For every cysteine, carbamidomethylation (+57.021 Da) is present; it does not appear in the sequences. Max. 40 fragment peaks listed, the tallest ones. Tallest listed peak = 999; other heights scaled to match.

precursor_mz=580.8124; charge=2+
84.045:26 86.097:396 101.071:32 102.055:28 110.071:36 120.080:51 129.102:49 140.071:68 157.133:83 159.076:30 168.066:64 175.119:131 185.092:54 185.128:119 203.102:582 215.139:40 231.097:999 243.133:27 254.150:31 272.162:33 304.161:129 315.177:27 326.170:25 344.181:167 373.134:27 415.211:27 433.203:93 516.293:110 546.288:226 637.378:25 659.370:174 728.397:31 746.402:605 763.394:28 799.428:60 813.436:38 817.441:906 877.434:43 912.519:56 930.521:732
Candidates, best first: {"TEIASLLEER": "99%"}
PTMs: none; Molecular formula: C49H85N13O19; Monoisotopic mass: 1159.6085 Da; Bonds covered: 8 of 9; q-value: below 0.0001; Organism: Sordaria macrospora; Order not shown by the fragments: T1-E2
Explained peaks: 84.045: imm E-H2O, 86.097: imm L/I, 102.055: imm E, 157.133: internal IA-CO, 159.076: internal AS, 175.119: y1+, 185.128: internal IA, 203.102: a2+, 215.139: internal EI-CO, 231.097: b2+, 243.133: internal EI, 254.150: internal IAS-H2O, 272.162: internal IAS, 304.161: y2+, 326.170: b3-H2O+, 344.181: b3+, 433.203: y3+, 546.288: y4+, 659.370: y5+, 728.397: y6-H2O+, 746.402: y6+, 799.428: y7-H2O+, 817.441: y7+, 912.519: y8-H2O+, 930.521: y8+

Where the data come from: Sample organism: Sordaria macrospora. Recorded for this sample: strain: R19027 (wild type); genotype: wild type; genome: PRJNA391581; material: mycelium; time: 7 days; medium: BMM liquid medium; method: trypsin digestion, pH 8. For digestion, trypsin was used.